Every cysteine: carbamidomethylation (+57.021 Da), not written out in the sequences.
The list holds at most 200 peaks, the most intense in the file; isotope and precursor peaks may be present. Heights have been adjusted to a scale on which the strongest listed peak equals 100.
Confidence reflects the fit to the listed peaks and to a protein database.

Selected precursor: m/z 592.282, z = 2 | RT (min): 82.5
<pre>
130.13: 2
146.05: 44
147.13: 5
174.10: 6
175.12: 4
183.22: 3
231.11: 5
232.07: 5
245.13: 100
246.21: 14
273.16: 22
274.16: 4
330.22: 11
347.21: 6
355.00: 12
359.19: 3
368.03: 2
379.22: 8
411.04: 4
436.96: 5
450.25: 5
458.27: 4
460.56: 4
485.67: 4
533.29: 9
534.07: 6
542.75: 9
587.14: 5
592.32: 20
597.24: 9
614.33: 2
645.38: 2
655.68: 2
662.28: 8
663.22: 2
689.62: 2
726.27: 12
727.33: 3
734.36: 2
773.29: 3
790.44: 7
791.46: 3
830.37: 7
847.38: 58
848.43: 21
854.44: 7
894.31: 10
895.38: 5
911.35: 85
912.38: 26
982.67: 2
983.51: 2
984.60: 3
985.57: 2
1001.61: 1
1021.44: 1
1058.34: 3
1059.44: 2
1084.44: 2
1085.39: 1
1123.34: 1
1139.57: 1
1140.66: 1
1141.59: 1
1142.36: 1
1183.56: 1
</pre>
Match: [Delta:H(2)C(2)]-VFGQEM[Oxidation]AFGR
How sure: likely
Precursor neutral mass: 1182.549 Da
Peak labels:
- y1, 175.12
- a2, 245.13
- b2, 273.16
- b3, 330.22
- y3, 379.22
- y4, 450.25
- b4, 458.27
- b5, 587.14
- y5, 597.24
- y6, 726.27
- y6 isotope, 727.33
- b6, 734.36
- y7, 854.44
- y8-NH3, 894.31
- y8-NH3 isotope, 895.38
- y8, 911.35
- y8 isotope, 912.38
- y9, 1058.34
- y9 isotope, 1059.44

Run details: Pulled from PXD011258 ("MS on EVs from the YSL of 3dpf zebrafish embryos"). Biological source: Danio rerio. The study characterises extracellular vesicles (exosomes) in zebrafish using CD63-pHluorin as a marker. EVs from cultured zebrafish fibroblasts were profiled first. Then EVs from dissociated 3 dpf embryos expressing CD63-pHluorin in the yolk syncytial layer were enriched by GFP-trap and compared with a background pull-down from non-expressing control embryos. Sample details: material: extracellular vesicles. The peptides come from proteins digested with trypsin. How were the spectra acquired? On LTQ Orbitrap, using HCD. Fragment masses are of low resolution, good to about 0.5 m/z.